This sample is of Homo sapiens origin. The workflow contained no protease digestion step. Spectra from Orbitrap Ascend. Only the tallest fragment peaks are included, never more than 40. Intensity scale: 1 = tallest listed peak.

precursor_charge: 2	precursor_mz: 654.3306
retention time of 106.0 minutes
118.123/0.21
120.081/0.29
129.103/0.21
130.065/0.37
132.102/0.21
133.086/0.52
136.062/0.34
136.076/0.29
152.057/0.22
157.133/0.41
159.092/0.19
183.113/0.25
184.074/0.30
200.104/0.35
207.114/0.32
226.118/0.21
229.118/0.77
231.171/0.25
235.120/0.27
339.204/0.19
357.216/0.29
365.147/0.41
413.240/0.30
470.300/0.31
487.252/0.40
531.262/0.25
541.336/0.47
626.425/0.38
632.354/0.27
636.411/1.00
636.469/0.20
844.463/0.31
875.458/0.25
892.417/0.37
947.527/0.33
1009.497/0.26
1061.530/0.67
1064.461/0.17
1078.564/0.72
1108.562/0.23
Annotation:
y2-H2O+	229.12
b9+	1061.53
b2+	200.10
b6+	632.35
y8+	1009.50
b9++	531.26
b8+	875.46
y9+	1108.56
Imm-W	159.09
Rank 1: AQVPHVWGWEV [confident]
Mods: none
Chemical formula: C63H86N16O15
Calculated monoisotopic mass: 1306.6459 Da
Precursor error: +0.6 ppm
Explained intensity: 24%
Bond coverage: 5 of 10
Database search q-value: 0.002
Protein: Mitotic interactor and substrate of PLK1 (MISP, Q8IVT2)
Species: Homo sapiens
Order taken from the database: A1-Q2, P4-V6, W7-G8, E10-V11